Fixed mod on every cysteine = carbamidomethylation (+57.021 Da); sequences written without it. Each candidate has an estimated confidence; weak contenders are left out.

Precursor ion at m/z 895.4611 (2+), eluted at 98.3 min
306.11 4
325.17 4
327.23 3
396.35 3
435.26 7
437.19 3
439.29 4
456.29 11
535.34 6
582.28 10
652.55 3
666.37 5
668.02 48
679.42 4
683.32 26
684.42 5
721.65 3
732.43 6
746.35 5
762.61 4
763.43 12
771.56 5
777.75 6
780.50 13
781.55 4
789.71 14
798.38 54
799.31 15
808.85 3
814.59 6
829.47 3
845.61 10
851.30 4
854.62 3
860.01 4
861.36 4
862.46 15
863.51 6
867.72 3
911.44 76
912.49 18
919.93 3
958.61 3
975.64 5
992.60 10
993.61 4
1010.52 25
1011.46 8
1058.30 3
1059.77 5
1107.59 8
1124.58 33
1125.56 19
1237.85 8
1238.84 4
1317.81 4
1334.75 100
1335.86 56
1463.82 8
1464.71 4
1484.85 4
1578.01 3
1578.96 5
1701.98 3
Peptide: VLNEPINVIDTFEMR, 99%
Modified residues: none | Formula: C79H128N20O25S | Monoisotopic mass: 1788.9080 Da | Error: -0.2 ppm | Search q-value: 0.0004
Explained peaks: {"306.11": "y2", "327.23": "b3", "435.26": "y3", "439.29": "b4-NH3", "456.29": "b4", "535.34": "b5-H2O", "582.28": "y4", "668.02": "y11++", "683.32": "y5", "684.42": "y5 iso1", "732.43": "y12++", "763.43": "b7-NH3", "780.50": "b7", "781.55": "b7 iso1", "789.71": "y13++", "798.38": "y6", "799.31": "y6 iso1", "862.46": "b8-NH3", "863.51": "b8-NH3 iso1", "911.44": "y7", "912.49": "y7 iso1", "975.64": "b9-NH3", "992.60": "b9", "993.61": "b9 iso1", "1010.52": "y8", "1011.46": "y8 iso1", "1124.58": "y9", "1125.56": "y9 iso1", "1237.85": "y10", "1238.84": "y10 iso1", "1334.75": "y11", "1335.86": "y11 iso1", "1463.82": "y12", "1464.71": "y12 iso1", "1484.85": "b13"}

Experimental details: Peptides were produced with trypsin as the protease. Acquisition: CID on LTQ Orbitrap Velos. Low-resolution MS/MS; allow 0.5 m/z on fragment masses.